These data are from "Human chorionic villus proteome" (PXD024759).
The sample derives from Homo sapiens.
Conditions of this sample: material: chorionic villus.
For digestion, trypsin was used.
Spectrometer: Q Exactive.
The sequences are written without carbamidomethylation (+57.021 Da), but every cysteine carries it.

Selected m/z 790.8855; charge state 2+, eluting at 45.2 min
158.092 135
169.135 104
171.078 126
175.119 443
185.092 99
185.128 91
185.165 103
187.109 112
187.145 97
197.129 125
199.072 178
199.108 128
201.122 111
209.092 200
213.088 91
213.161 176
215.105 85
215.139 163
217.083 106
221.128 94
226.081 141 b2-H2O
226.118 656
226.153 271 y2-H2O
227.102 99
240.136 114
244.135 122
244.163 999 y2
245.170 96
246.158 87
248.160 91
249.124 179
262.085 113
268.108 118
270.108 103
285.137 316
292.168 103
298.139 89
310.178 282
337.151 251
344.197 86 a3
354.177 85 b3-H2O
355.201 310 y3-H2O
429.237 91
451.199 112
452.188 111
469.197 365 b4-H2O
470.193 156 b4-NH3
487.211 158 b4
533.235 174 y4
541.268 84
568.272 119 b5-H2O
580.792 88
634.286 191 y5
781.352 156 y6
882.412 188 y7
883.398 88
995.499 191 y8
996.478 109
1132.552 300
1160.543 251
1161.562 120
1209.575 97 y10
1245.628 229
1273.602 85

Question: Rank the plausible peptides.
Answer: ENKDVLTFTCEPK - 99%

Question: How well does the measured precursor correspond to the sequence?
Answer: Calculation gives m/z 790.8849, hence an error of +0.8 ppm.

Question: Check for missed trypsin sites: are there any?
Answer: 1 missed: after K3.